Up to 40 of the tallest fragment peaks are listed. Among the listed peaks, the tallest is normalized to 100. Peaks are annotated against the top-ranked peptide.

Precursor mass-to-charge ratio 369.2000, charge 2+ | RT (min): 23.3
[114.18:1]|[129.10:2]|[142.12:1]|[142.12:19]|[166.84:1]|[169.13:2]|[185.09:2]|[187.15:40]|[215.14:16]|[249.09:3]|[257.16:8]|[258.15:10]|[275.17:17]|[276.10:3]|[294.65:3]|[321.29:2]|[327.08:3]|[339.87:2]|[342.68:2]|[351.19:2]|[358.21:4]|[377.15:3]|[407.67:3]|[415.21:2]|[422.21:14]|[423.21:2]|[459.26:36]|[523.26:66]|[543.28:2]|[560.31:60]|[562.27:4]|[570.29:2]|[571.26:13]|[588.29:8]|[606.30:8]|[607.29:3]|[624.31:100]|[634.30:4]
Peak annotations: 624.31 (y5); 523.26 (y4); 560.31 (y5-CH4SO); 187.15 (a2); 459.26 (y4-CH4SO); 275.17 (y2); 215.14 (b2); 422.21 (y3); 258.15 (y2-NH3); 257.16 (y2-H2O); 606.30 (y5-H2O); 358.21 (y3-CH4SO); 249.09 (int. TM[+15.9949]); 276.10 (int. M[+15.9949]Q); 377.15 (int. TM[+15.9949]Q); 129.10 (y1-H2O)
Peptide: ITTM[+15.9949]QK
Posterior probability: 0.98
Chemical formula: C30H56N8O11S
Theoretical neutral mass: 736.3789 Da
Precursor error: +8.8 ppm
Matched intensity: 82%
Source protein: Gasdermin-E (GSDME, O60443)
Protein's organism: Homo sapiens
Measured neutral mass: 736.385 Da

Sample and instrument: The sample originates from Homo sapiens. The protease here was trypsin. MS2 fragmentation method: HCD.